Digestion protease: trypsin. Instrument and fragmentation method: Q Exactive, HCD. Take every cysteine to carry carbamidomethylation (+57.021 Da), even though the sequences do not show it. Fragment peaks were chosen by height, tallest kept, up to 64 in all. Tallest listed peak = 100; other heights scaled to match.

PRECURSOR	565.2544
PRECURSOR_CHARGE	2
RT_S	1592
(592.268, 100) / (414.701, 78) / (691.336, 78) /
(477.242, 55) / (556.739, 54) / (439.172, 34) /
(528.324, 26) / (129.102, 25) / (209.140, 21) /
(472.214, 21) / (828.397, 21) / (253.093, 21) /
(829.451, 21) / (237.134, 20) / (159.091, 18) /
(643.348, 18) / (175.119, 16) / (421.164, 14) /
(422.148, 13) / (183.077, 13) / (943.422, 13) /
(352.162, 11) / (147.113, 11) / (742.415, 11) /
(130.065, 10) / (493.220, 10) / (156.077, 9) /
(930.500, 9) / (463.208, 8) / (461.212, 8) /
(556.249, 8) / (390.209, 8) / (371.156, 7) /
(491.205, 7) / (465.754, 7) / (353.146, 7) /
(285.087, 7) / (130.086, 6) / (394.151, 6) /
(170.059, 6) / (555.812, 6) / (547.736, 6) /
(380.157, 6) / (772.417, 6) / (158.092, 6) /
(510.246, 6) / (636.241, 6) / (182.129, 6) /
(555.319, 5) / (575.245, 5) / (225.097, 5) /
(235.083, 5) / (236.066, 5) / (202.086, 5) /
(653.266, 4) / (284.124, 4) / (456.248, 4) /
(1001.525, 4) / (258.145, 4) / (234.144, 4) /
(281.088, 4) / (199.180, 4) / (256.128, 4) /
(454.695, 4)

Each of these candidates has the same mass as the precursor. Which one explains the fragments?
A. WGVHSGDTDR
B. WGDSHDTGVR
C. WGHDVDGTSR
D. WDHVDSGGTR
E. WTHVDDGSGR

The peptide is WDHVDSGGTR (D). Matched fragment ions of the b and y series: 3 for A, 3 for B, 3 for C, 11 for D and 3 for E.

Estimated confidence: very high
Marked peaks: 592.268 is y6; 414.701 is y8++; 691.336 is y7; 477.242 is y5; 556.739 is precursor-NH3++; 439.172 is b3; 209.140 is internal-HV-CO; 472.214 is y9++; 828.397 is y8; 253.093 is internal-DH; 237.134 is internal-HV; 159.091 is immonium W; 175.119 is y1; 421.164 is b3-H2O; 943.422 is y9; 352.162 is internal-DHV; 463.208 is y9-H2O++; 556.249 is precursor-H2O++; 390.209 is y4; 158.092 is y1-NH3; 575.245 is y6-NH3; 225.097 is internal-DH-CO; 653.266 is b5